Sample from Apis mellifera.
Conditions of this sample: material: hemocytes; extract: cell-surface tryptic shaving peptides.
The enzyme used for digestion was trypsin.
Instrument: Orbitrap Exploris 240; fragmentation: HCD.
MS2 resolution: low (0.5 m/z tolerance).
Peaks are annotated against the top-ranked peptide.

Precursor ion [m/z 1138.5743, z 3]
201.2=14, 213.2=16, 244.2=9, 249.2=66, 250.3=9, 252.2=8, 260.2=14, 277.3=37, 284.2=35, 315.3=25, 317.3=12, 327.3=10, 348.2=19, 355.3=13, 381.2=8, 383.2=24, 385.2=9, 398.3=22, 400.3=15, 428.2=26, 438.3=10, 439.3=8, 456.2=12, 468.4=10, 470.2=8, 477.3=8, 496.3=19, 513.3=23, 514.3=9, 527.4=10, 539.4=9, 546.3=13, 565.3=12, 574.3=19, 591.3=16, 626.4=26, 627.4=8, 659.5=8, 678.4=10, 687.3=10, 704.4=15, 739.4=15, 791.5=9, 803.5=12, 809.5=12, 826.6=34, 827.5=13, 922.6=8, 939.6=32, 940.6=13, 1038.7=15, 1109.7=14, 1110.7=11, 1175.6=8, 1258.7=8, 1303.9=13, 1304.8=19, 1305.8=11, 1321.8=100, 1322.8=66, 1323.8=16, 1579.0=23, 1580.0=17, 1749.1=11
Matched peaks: y2 +HK (284.2), y3 +N (398.3), y4 +D (513.3), y5 +L (626.4), y6 +L (739.4), y7 +S (826.6), y8 +L (939.6), y9 +V (1038.7), y10 +A (1109.7), y12 +PD (1321.8), y15 +GSI (1579.0), y17 +GI (1749.1), b2 +YI (277.3), b3 +A (348.2), b4 +E (477.3), b5 +N (591.3), b6 +L (704.4), b7 +V (803.5), y3-NH3 (381.2), y4-NH3 (496.3), y7-NH3 (809.5), y8-NH3 (922.6), y12-H2O (1303.9), y12-NH3 (1304.8), y23-H2O 2+ (1175.6), b5-NH3 (574.3), b6-NH3 (687.3), b12-NH3 (1258.7), a2 (249.2), y4 isotope (514.3), y5 isotope (627.4), y7 isotope (827.5), y10 isotope (1110.7), y12-NH3 isotope (1305.8), y12 isotope (1322.8), y15 isotope (1580.0)
Leading candidate: YIAENLVENGATMQMGIGSIPDAVLSLLDNHK (0.99)
PTMs: none | Molecular formula: C148H241N39O49S2 | Theoretical neutral mass: 3412.7007 Da | Share of listed intensity explained: 69% | Cleavages seen: 18 of 31 | Species: Apis mellifera | Order not shown by the fragments: Y1-I2, E8-M15, G16-I17, G18-I20, P21-D22, H31-K32